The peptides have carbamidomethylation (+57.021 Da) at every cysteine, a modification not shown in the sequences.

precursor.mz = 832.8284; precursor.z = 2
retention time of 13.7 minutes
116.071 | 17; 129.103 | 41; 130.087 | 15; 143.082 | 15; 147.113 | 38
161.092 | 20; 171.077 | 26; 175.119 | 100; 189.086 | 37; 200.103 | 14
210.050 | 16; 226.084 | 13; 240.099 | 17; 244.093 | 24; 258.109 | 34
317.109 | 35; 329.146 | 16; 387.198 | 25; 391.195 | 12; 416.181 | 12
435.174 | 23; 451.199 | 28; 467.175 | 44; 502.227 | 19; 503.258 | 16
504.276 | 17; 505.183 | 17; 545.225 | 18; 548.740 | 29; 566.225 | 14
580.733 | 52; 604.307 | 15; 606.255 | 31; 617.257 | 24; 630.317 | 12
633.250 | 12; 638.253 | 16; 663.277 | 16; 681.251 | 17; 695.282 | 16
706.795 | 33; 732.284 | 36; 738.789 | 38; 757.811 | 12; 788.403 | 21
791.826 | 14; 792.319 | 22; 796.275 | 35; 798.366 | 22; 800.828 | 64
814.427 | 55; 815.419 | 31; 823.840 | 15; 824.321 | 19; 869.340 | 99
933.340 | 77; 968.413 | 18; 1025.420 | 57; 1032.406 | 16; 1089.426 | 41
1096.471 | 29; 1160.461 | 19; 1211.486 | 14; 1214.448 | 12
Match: STSNDAGVHDDDM(ox)ER
Confidence: firm, 99%
Modifications: oxidation on M13
Theoretical neutral mass: 1663.6380 Da
Precursor mass error: +2.5 ppm
Intensity explained: 67%
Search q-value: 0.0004
Order not fixed by the main ion series: S1-T2, M13-E14
Annotation: [(161.092, "a2"), (171.077, "b2-H2O"), (175.119, "y1"), (189.086, "b2"), (244.093, "int DAG"), (258.109, "b3-H2O"), (317.109, "int SND"), (387.198, "y3-CH4SO"), (435.174, "y7-CH4SO 2+"), (451.199, "y3"), (467.175, "y7 2+"), (502.227, "y4-CH4SO"), (505.183, "b5"), (545.225, "y9 2+"), (548.740, "y10-CH4SO 2+"), (566.225, "y4"), (580.733, "y10 2+"), (606.255, "y11-CH4SO 2+"), (617.257, "y5-CH4SO"), (633.250, "b7"), (638.253, "y11 2+"), (681.251, "y5"), (695.282, "y12 2+"), (732.284, "y6-CH4SO"), (738.789, "y13 2+"), (796.275, "y6"), (800.828, "prec-CH4SO 2+"), (824.321, "prec-NH3 2+"), (869.340, "y7-CH4SO"), (933.340, "y7"), (968.413, "y8-CH4SO"), (1032.406, "y8"), (1089.426, "y9"), (1096.471, "y10-CH4SO"), (1160.461, "y10"), (1211.486, "y11-CH4SO"), (1214.448, "b12")]

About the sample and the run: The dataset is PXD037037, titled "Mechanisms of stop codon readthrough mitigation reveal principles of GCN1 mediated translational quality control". Species listed for the study: Caenorhabditis elegans and Homo sapiens. Proteolysis: trypsin. Spectra were acquired by HCD fragmentation; the instrument was Q Exactive HF.